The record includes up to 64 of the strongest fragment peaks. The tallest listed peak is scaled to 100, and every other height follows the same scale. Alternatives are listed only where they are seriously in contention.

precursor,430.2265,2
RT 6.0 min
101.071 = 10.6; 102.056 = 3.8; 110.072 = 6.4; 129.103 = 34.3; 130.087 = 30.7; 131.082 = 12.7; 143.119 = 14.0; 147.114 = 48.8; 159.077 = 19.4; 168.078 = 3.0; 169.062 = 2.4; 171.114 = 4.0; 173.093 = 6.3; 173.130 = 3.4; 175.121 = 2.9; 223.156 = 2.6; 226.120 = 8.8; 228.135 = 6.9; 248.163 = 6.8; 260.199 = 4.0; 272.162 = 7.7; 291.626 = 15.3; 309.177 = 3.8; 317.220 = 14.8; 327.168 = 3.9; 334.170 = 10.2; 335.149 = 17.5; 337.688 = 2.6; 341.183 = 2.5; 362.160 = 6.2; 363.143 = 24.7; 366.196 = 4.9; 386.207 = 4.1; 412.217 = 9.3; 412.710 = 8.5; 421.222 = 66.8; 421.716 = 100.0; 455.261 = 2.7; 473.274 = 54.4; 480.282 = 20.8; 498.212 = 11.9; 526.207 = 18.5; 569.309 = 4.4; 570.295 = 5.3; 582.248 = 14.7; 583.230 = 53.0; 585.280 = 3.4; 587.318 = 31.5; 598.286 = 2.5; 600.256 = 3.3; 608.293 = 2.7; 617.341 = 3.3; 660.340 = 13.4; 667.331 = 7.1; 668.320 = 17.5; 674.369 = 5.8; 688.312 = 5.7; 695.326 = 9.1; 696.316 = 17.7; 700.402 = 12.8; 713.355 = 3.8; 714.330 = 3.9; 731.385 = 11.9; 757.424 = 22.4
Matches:
- QGGHYGIK: 99%
Intensity explained: 62%
Bonds covered: 7 of 7
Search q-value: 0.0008
Protein match: Stage IV sporulation protein A (DEACI_2607, A0A8S0Y3G1)
Taxon: Acididesulfobacillus acetoxydans
Fragment assignments: 147.114: y1 | 260.199: y2 | 317.220: y3 | 480.282: y4 | 617.341: y5 | 309.177: y5++ | 674.369: y6 | 337.688: y6++ | 731.385: y7 | 366.196: y7++ | 600.256: b6 | 713.355: b7 | 129.103: y1-H2O | 130.087: y1-NH3 | 168.078: b2-H2O | 169.062: b2-NH3 | 362.160: b4-H2O | 363.143: b4-NH3 | 526.207: b5-NH3 | 582.248: b6-H2O | 583.230: b6-NH3 | 291.626: b6-H2O++ | 695.326: b7-H2O | 696.316: b7-NH3 | 101.071: a1 | 421.222: precursor-H2O++ | 421.716: precursor-NH3++ | 143.119: internal GI-CO | 171.114: internal GI | 110.072: imm(H)
Probably mixed in: TGLNPQTK [z=2] - 159.077: b2 | 248.163: y2 | 272.162: b3 | 386.207: b4 | 473.274: y4 | 587.318: y5 | 700.402: y6 | 757.424: y7

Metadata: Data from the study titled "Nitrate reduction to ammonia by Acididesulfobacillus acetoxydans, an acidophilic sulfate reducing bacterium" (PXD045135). The sample was taken from Acididesulfobacillus acetoxydans. Acididesulfobacillus acetoxydans, an acidophilic sulfate reducer, was grown with nitrate or sulfate as electron acceptor to find enzymes of dissimilatory nitrate reduction to ammonium. Comparative proteomics of four biological replicates per condition was performed. Digestion was done with trypsin. Acquisition details: instrument Orbitrap Exploris 480, fragmentation HCD.